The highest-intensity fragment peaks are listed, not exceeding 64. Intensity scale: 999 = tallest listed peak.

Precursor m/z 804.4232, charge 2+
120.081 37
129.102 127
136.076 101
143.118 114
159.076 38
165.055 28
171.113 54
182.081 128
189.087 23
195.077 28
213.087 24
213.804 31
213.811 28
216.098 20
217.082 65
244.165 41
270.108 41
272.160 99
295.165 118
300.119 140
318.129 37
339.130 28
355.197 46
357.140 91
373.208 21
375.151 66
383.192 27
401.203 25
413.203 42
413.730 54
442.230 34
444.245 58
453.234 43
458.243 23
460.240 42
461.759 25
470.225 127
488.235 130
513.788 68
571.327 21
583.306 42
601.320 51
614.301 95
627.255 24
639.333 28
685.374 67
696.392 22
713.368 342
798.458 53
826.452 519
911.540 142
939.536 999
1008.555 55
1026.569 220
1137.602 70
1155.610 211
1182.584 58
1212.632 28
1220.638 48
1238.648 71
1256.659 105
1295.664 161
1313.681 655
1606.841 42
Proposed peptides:
* RQNSQVLLSETGIY, 99%
Calculated monoisotopic mass: 1606.8315 Da
Mass error: +0.2 ppm
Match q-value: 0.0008
Protein match: B- and T-lymphocyte attenuator (BTLA, Q7Z6A9)
Protein positions: 213-226
Fragment matches:
b8: 939.536
b12: 1313.681
b7: 826.452
b6: 713.368
b9: 1026.569
b10: 1155.610
b12-H2O: 1295.664
a8: 911.540
internal SET-H2O: 300.119
y1: 182.081
y2: 295.165
internal GI-CO: 143.118
b11: 1256.659
imm(Y): 136.076
internal TGI: 272.160
b5: 614.301
b11-H2O: 1238.648
b10-H2O: 1137.602
b9++: 513.788
a6: 685.374
internal SETG: 375.151
internal SE: 217.082
b9-H2O: 1008.555
internal GI: 171.113
b7++: 413.730
a7: 798.458
y4: 453.234
internal TG: 159.076
internal SET: 318.129
internal ETGI: 401.203
b8-NH3++: 461.759
internal SE-CO: 189.087
internal SQ: 216.098

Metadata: Organisms in this study: Homo sapiens and Human immunodeficiency virus 1. The sample: strain: CD4.221-C*12:02; material: B lymphoblastoid cells; treatment: HIV-1 NL4-3 PolV472A infection; genotype: virus Pol V472A mutant; time: 3 days post infection; extract: HLA class I peptides (W6/32 immunoprecipitation); fraction: odd fraction pool. No digest: the peptides were measured without adding a protease. Data were collected on Q Exactive HF.